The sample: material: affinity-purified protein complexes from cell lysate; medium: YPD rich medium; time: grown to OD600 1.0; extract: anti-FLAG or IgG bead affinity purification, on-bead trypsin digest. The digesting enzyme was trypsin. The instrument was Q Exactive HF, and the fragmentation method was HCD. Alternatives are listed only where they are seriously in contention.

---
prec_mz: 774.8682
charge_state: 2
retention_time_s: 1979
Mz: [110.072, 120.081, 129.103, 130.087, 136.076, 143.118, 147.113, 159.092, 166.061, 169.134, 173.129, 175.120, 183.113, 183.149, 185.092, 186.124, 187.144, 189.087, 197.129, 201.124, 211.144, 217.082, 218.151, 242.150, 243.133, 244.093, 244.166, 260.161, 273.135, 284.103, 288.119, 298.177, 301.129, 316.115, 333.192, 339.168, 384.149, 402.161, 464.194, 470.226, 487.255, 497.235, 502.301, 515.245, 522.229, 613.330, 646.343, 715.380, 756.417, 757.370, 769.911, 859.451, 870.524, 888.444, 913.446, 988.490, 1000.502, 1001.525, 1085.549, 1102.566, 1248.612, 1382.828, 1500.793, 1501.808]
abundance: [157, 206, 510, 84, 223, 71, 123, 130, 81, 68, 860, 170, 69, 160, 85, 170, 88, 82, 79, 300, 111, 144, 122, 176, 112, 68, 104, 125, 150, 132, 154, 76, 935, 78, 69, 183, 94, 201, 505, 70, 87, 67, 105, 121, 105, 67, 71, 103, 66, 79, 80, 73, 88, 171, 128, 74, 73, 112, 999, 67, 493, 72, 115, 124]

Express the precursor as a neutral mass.
Using (m/z − 1.00728) × 2, the mass is 1547.722 Da.

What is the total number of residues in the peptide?
Residues: 12.

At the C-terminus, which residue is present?
R, arginine.

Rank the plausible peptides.
  YHYPEIEDLVDR: secure, 99%

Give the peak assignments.
175.120 = y1, 502.301 = y4, 859.451 = y7, 988.490 = y8, 1085.549 = y9, 1248.612 = y10, 301.129 = b2, 464.194 = b3, 273.135 = a2, 110.072 = Imm-H, 136.076 = Imm-Y

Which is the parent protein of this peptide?
Large ribosomal subunit protein uL10 (RPP0, P05317), residues 255 to 266.